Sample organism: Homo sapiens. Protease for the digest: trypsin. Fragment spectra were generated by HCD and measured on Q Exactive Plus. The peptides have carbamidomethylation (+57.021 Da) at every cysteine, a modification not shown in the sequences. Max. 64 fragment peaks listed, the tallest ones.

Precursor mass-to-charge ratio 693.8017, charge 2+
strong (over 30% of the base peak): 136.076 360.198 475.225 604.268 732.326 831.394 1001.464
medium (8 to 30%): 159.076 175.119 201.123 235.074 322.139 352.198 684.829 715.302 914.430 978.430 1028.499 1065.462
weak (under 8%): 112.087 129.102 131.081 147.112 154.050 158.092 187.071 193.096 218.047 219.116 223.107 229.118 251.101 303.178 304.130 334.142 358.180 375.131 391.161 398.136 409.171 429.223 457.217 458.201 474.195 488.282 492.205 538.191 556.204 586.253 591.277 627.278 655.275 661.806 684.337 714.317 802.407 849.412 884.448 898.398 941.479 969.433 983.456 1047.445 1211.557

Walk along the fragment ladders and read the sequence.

For precursor m/z 693.8017 and charge 2+: neutral mass 1385.589 Da.

The y ladder begins at 19.018 (water plus a proton) and is read from the C-terminus:
y1 175.119: +156.101 = R
y2 303.178: +128.059 = Q
y3 360.198: +57.020 = G
y4 475.225: +115.027 = tentatively D
y5 604.268: +129.043 = E
y6 732.326: +128.058 = Q
y7 831.394: +99.068 = V
y8 978.430: +147.036 = M(+15.99)
y9 1065.462: +87.032 = S
Subtracting the last y ion from MH+: 321.13 = an open gap

b series, reading in from the N-terminus, initial value a proton (1.007):
b2 159.076: +158.069 = tentatively A + S, or G + T, order unknown
b3 322.139: +163.063 = Y
b4 409.171: +87.032 = S
b5 556.204: +147.033 = M(+15.99)
b6 655.275: +99.071 = V

Reading, N- to C-terminus: [gap 158.069]YSM(ox)VQE[gap 115.027]GQR (unresolved stretches are given as masses).

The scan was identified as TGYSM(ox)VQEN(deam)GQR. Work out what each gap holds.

158.069 Da is TG, whose residues add up to 158.069.
115.027 Da is N(deam), whose residues add up to 115.027.
The peptide's calculated mass is 1385.588 Da.

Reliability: 0.99
Assigned peaks:
- Imm-Y, 136.076
- y3, 360.198
- y6, 732.326
- y7, 831.394
- y4, 475.225
- y9-CH4SO, 1001.464
- y5, 604.268
- y1, 175.119
- y9, 1065.462
- y8-CH4SO, 914.430
- b2, 159.076
- internal SM(ox), 235.074
- y6-NH3, 715.302
- y8, 978.430
- b3, 322.139
- b4-H2O, 391.161
- y6-H2O, 714.317
- internal SM(ox)V, 334.142
- b5-H2O, 538.191
- b6-CH4SO, 591.277
- b4, 409.171
- internal YSM(ox), 398.136
- b5-CH4SO, 492.205
- y2, 303.178
- p-CH4SO++, 661.806
- y4-H2O, 457.217
- y4-NH3, 458.201
- internal YS, 251.101
- y5-H2O, 586.253
- a2, 131.081
- b5, 556.204
- b3-H2O, 304.130
- Imm-R-NH3, 112.087
- b6, 655.275
- a6, 627.278
- internal YS-CO, 223.107
- y1-NH3, 158.092
- y9-H2O, 1047.445